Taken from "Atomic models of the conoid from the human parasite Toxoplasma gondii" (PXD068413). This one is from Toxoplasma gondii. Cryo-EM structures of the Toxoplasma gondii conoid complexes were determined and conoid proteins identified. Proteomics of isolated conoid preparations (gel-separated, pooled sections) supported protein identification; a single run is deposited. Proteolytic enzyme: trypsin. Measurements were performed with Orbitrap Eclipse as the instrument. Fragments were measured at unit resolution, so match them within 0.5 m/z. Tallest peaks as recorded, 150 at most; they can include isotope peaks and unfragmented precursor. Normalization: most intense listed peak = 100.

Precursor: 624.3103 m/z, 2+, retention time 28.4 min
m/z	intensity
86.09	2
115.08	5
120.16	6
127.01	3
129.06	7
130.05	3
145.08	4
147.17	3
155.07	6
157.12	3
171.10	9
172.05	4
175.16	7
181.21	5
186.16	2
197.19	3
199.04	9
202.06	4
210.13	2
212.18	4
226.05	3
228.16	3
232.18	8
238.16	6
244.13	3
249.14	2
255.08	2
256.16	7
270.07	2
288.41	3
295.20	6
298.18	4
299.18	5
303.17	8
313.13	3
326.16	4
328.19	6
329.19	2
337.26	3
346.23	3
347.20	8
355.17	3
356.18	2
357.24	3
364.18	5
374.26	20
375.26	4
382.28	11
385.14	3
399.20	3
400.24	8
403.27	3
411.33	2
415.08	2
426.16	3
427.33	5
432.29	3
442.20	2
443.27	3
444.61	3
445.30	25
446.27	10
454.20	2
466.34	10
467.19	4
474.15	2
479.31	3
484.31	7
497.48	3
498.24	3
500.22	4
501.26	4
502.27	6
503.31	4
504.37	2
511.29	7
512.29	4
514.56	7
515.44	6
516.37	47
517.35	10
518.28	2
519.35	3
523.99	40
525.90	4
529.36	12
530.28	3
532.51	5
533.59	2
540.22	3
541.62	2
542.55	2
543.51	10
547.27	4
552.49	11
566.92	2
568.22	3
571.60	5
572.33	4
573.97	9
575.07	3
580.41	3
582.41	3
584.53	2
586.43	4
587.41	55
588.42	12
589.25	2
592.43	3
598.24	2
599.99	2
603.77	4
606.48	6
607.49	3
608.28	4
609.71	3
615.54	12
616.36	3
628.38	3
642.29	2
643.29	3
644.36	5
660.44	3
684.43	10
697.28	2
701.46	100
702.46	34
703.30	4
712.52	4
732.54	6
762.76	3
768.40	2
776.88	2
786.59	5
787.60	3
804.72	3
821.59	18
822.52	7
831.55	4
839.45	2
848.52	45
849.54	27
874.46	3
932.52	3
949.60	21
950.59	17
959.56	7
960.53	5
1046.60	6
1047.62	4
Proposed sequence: SGGPTFNAAAAAGR, 99%
Chemical formula: C52H82N18O18 | Precursor error: +0.5 ppm | Cleavages seen: 12 of 13 | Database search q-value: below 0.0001 | From protein: Ribosomal protein l7/l12 c-terminal domain-containing protein (TGME49_251950, S8ESH2) | Neutral mass: 1246.606 Da | Order taken from the database: S1-G2
Peak labels: imm F at 120.16, b2 at 145.08, y1 at 175.16, b3 at 202.06, y2 at 232.18, b4 at 299.18, y3 at 303.17, y4 at 374.26, y4 iso1 at 375.26, b5-H2O at 382.28, b5 at 400.24, y5-H2O at 427.33, y5 at 445.30, y5 iso1 at 446.27, y10-H2O 2+ at 466.34, y6 at 516.37, y6 iso1 at 517.35, a6 at 519.35, y11 2+ at 523.99, b6-H2O at 529.36, b6-H2O iso1 at 530.28, y12-H2O 2+ at 543.51, b6 at 547.27, y12 2+ at 552.49, y7 at 587.41, y7 iso1 at 588.42, precursor-H2O 2+ at 615.54, b7-NH3 at 644.36, y8-NH3 at 684.43, y8 at 701.46, y8 iso1 at 702.46, y9 at 848.52, y9 iso1 at 849.54, b10 at 874.46, y10 at 949.60, y11 at 1046.60, y11 iso1 at 1047.62